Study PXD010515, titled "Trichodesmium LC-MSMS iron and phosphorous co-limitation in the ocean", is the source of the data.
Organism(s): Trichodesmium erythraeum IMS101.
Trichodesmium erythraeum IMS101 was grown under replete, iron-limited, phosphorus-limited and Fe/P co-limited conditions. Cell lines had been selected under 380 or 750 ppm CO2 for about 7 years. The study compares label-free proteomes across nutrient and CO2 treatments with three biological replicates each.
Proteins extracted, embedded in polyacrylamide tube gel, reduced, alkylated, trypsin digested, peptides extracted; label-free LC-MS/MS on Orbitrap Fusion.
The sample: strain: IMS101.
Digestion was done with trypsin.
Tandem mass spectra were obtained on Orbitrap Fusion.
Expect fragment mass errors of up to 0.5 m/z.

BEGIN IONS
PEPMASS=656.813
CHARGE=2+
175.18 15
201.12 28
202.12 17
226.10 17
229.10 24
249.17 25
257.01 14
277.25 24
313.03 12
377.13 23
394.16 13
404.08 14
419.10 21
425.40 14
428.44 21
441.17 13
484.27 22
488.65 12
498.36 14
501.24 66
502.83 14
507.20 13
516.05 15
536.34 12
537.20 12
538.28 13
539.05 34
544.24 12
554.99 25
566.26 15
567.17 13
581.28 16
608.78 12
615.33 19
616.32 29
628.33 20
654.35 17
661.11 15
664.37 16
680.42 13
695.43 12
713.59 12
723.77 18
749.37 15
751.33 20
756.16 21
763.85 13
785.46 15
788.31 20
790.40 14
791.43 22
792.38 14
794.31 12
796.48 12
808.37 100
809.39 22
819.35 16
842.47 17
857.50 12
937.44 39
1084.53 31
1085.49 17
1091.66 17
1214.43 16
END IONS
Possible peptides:
1) VEFEGSYPQTR	confident
Modifications: none
Chemical formula: C58H85N15O20
Theoretical neutral mass: 1311.6095 Da
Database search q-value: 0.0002
Source protein: Type IV pilus assembly protein PilO (Tery_1607, Q115D8)
Observed mass: 1311.611 Da
Assignments:
175.18	y1
201.12	a2
229.10	b2
404.08	y3
484.27	y4-NH3
501.24	y4
544.24	b5-H2O
664.37	y5
751.33	y6
790.40	y7-H2O
794.31	b7-H2O
808.37	y7
809.39	y7 iso1
937.44	y8
1084.53	y9
1085.49	y9 iso1